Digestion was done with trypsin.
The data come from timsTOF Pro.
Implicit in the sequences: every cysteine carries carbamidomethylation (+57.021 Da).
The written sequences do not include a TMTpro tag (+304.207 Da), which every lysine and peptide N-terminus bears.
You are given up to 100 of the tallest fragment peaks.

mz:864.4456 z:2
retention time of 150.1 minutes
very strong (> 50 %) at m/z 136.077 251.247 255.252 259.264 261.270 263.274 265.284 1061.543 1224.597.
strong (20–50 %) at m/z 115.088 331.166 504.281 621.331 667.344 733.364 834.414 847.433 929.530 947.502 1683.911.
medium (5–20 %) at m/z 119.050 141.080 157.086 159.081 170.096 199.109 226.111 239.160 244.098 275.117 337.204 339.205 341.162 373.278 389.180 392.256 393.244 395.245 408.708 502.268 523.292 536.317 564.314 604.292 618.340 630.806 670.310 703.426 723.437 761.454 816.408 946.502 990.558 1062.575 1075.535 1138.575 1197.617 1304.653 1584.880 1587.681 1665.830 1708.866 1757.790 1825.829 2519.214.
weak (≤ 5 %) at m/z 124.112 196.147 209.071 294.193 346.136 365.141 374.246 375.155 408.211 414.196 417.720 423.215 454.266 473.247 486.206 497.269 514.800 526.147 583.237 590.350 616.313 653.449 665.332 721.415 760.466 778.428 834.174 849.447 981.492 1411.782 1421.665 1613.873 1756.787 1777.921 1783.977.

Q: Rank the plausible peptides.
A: SPEDTLNYPQLF
Estimated confidence: firm
Also possible: none found

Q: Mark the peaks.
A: immonium Y 136.077, int YPQ 389.180, int YPQL 502.268, y4 504.281, a3 590.350, b3 618.340, y5 667.344, b4 733.364, b5-H2O 816.408, b5 834.414, b6 947.502, b7 1061.543, b8 1224.597

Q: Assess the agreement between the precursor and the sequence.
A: +1.6 ppm, based on a calculated m/z of 864.4442.

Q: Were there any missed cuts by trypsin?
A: No missed cleavages.